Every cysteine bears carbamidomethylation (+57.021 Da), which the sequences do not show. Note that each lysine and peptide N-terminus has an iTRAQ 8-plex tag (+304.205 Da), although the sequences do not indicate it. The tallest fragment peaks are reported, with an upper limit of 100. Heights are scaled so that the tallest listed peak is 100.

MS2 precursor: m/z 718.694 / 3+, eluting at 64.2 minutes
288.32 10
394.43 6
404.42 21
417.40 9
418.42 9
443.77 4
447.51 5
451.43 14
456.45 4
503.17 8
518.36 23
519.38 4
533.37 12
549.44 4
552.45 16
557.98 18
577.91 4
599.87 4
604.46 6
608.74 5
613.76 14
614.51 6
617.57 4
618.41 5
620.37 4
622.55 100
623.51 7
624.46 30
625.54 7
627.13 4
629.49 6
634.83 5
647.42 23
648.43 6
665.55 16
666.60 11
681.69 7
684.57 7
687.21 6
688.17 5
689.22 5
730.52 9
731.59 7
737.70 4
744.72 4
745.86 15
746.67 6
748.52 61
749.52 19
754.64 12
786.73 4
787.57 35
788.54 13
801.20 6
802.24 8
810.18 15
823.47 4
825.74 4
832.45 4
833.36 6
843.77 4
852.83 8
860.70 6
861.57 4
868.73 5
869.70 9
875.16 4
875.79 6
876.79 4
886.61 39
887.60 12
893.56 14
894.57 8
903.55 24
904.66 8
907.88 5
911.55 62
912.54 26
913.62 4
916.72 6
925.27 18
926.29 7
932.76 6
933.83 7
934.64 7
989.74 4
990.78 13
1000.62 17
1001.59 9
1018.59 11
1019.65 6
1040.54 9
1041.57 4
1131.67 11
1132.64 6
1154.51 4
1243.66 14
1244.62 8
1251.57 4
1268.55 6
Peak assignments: y2+ +LR at 288.32, y3+ +E at 417.40, y4+ +T at 518.36, y5+ +E at 647.42, y6+ +T at 748.52, y7+ +Y at 911.55, y7++ at 456.45, y8+ +E at 1040.54, y9++ +N at 577.91, y10++ +N at 634.83, y11++ +V at 684.57, b1+ +V at 404.42, b3+ +GY at 624.46, b4+ +Y at 787.57, b5+ +V at 886.61, b6+ +N at 1000.62, b7++ +N at 557.98, b8+ +E at 1243.66, b8++ at 622.55, b10++ +YT at 754.64, b12++ +ET at 869.70, b14++ +EL at 990.78, y6-H2O+ at 730.52, y7-H2O+ at 893.56, b11-H2O++ at 810.18, y4+ M+1 at 519.38, b3+ M+1 at 625.54, y5+ M+1 at 648.43, y6+ M+1 at 749.52, b4+ M+1 at 788.54, b5+ M+1 at 887.60, y7-H2O+ M+1 at 894.57, y7+ M+1 at 912.54, b6+ M+1 at 1001.59, y8+ M+1 at 1041.57, b8+ M+1 at 1244.62
Candidate: VGYYVNNEYTETELR
Assignment confidence: firm, 99%
Mods: only the fixed ones
Measured neutral mass: 2153.060 Da

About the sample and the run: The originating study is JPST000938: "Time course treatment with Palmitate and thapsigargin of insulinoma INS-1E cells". The origin of the sample is Rattus rattus. Sample details: material: INS-1E insulinoma cells; strain: INS-1E. The protein sample was treated with trypsin for digestion. MS2 spectra: CID, acquired on LTQ Orbitrap Velos. Low-resolution MS/MS; allow 0.5 m/z on fragment masses.